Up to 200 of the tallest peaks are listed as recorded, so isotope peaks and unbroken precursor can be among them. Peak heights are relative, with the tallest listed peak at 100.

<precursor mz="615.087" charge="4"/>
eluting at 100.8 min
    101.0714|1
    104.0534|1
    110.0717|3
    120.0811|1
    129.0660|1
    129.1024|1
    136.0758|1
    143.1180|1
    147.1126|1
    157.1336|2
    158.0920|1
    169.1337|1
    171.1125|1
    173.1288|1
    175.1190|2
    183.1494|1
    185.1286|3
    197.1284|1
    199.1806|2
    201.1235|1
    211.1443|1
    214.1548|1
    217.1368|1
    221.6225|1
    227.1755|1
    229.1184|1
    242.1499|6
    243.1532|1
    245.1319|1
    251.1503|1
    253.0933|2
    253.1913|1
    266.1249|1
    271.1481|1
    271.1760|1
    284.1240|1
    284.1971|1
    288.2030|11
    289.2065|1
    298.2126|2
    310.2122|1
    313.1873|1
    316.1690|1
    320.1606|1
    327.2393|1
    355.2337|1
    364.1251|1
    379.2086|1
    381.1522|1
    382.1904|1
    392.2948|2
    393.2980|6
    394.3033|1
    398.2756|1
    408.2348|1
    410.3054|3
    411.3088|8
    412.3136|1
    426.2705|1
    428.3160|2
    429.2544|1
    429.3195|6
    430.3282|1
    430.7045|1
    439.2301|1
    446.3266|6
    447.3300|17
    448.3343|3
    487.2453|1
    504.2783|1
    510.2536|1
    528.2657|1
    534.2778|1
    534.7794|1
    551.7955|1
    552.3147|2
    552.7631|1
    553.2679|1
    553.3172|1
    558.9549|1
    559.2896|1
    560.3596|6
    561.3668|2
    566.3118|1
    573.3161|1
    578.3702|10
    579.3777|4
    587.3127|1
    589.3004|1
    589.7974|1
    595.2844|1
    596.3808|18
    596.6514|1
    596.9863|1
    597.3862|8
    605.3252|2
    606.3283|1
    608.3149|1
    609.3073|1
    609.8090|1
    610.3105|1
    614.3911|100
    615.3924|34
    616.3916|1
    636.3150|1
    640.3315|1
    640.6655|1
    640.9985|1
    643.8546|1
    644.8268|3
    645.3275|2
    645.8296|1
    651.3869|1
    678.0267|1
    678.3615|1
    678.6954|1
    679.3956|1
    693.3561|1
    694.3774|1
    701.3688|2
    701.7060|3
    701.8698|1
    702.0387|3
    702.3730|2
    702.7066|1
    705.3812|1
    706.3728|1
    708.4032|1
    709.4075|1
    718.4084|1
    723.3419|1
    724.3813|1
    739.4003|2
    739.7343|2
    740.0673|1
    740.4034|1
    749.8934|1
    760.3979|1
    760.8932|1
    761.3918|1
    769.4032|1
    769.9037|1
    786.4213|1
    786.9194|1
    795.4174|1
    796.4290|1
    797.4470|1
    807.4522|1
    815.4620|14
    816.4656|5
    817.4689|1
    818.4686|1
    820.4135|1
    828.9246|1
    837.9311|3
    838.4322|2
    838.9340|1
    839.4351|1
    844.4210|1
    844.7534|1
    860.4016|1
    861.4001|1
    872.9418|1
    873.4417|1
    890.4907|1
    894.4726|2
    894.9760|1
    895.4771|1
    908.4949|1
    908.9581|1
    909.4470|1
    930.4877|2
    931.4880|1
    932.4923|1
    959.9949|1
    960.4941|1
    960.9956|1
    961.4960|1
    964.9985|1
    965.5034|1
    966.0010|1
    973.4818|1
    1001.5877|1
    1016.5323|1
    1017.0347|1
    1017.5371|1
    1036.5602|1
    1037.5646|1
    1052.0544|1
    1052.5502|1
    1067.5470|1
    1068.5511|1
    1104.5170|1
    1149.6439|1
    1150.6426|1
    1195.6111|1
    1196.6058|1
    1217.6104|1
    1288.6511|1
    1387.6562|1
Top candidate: AGLLALMLHQTIQHDPLTTDLR [confident]
Calculated monoisotopic mass: 2456.3210 Da; Organism: Homo sapiens
Peak identities:
815.4620	y7
288.2030	y2
242.1499	b3
816.4656	y7 isotope
110.0717	immonium H
837.9311	y14++
930.4877	y8
838.4322	y14++ isotope
605.3252	y5
739.7343	y19+++ isotope
298.2126	int(LLA)
175.1190	y1
739.4003	y19+++
894.4726	y15++
960.4941	y16++ isotope
894.9760	y15++ isotope
289.2065	y2 isotope
534.2778	y9++
959.9949	y16++
817.4689	y7 2nd isotope
1067.5470	y9
931.4880	y8 isotope
678.3615	y17+++ isotope
355.2337	b4
327.2393	a4
316.1690	int(ALM)
678.0267	y17+++
408.2348	y7++
718.4084	y6
284.1971	int(GLL)
769.4032	y13++
838.9340	y14++ 2nd isotope
129.0660	b2
640.3315	y16+++
101.0714	a2
740.0673	y19+++ 2nd isotope
104.0534	immonium M
760.8932	y13-NH3++
640.6655	y16+++ isotope
1016.5323	y17++
960.9956	y16++ 2nd isotope
504.2783	y4
1149.6439	b11
429.2544	int(LALM)
528.2657	int(PLTTD)
1068.5511	y9 isotope
895.4771	y15++ 2nd isotope
243.1532	b3 isotope
761.3918	y13-NH3++ isotope
1017.0347	y17++ isotope
769.9037	y13++ isotope
760.3979	y13-H2O++
1017.5371	y17++ 2nd isotope
559.2896	y14+++ isotope
678.6954	y17+++ 2nd isotope
596.6514	y15+++
1052.0544	y18++
558.9549	y14+++
589.7974	y10-NH3++
398.2756	a5
606.3283	y5 isotope
587.3127	y5-H2O
271.1760	y2-NH3
214.1548	a3
381.1522	int(QHD)
740.4034	y19+++ 3rd isotope
1195.6111	y10
158.0920	y1-NH3
534.7794	y9++ isotope
1052.5502	y18++ isotope
426.2705	b5
961.4960	y16++ 3rd isotope
589.3004	y10-H2O++
797.4470	y7-H2O
1196.6058	y10 isotope
828.9246	y14-H2O++
932.4923	y8 2nd isotope
382.1904	int(MLH)
640.9985	y16+++ 2nd isotope
1150.6426	b11 isotope
839.4351	y14++ 3rd isotope
596.9863	y15+++ isotope
818.4686	y7 3rd isotope
379.2086	int(LHQ)

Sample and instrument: The sample was taken from Homo sapiens. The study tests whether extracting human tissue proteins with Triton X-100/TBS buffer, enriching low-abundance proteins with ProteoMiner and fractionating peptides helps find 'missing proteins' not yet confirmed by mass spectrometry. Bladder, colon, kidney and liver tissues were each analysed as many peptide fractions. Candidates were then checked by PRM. Sample conditions: material: kidney tissue; method: LC-MS/MS, Q Exactive HF. The proteins had been digested by trypsin. Fragmented by HCD.